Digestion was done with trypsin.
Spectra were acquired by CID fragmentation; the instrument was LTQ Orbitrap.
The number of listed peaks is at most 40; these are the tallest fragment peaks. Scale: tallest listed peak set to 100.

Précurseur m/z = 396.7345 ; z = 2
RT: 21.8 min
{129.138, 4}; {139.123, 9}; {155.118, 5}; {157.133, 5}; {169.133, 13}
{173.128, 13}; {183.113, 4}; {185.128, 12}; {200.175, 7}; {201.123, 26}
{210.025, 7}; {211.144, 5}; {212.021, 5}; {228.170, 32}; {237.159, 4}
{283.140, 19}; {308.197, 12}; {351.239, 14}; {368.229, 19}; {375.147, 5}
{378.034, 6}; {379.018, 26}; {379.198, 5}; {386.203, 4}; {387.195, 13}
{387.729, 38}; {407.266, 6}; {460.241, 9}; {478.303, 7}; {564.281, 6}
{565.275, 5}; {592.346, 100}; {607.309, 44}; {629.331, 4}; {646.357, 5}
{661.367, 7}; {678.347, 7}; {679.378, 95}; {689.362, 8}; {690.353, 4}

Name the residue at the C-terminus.
Lysine (K)

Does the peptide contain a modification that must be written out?
No reportable modification.

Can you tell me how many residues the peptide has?
A total of 7 residues.

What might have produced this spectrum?
ISNAFLK
Confidence in the match: near certain, 98%

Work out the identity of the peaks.
407.27 (y3 +FLK) | 478.30 (y4 +A) | 592.35 (y5 +N) | 679.38 (y6 +S) | 201.12 (b2 +IS) | 386.20 (b4 +NA) | 646.36 (b6 +FL) | 661.37 (y6-H2O) | 183.11 (b2-H2O) | 629.33 (b6-NH3) | 173.13 (a2) | 387.73 (precursor-H2O++)

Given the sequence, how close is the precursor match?
The error is +0.4 ppm, given a calculated m/z of 396.7343.

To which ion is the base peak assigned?
The peak at m/z 592.346 belongs to y5, i.e. the last 5 residues (NAFLK), charge 1+.

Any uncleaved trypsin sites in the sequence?
No missed sites.